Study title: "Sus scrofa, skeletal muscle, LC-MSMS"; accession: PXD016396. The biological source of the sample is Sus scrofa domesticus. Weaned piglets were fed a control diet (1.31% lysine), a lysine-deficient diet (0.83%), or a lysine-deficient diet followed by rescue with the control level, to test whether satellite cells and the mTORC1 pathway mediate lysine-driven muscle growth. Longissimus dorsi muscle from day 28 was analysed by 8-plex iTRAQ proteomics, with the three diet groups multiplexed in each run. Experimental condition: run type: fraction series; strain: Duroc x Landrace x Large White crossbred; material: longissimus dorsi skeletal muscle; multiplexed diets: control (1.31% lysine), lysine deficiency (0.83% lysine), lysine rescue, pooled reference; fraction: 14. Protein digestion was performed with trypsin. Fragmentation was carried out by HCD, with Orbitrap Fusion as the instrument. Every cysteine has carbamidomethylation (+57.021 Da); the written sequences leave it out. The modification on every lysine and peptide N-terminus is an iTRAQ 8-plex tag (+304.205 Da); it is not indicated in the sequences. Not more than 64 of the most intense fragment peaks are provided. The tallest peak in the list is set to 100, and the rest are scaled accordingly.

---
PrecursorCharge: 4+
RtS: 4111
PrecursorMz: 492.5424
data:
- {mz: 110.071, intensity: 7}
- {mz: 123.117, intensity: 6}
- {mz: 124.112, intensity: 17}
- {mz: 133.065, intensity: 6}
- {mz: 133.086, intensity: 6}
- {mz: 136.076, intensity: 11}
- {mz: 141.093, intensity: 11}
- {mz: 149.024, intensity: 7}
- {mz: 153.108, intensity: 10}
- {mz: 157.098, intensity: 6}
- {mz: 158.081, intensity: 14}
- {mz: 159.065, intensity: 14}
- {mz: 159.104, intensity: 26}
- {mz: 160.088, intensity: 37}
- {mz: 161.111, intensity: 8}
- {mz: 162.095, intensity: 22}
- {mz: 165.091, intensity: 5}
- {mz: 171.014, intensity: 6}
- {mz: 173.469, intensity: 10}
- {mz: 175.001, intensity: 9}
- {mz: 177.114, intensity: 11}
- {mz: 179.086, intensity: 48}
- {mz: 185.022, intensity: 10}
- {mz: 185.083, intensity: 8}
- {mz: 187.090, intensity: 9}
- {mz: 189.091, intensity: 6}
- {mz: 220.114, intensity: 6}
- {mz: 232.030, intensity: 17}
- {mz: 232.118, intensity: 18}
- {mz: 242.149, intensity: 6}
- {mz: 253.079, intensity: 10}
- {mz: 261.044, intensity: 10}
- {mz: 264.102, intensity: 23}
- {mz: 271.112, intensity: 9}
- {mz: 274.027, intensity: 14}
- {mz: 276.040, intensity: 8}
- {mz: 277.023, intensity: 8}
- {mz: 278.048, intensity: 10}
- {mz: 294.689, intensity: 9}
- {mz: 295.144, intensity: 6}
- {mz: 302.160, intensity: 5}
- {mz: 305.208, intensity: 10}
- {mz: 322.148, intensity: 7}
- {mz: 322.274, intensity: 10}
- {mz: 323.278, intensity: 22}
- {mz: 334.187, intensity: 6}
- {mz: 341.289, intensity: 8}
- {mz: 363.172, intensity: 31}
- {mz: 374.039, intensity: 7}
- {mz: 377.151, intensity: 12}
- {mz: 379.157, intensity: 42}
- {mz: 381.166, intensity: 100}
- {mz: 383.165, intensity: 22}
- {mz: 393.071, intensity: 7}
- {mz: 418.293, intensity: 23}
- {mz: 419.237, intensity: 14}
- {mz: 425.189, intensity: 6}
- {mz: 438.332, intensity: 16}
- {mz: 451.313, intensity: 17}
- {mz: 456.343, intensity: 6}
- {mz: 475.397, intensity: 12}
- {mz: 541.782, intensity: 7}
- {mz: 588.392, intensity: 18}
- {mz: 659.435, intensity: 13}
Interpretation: ILGALIAMYEHK
Match probability: 0.60
Matched peaks:
418.293 b1+
588.392 b3+
451.313 y1+
659.435 b4+
136.076 Y immonium
305.208 tag ion
294.689 y2++
541.782 y6++
110.071 H immonium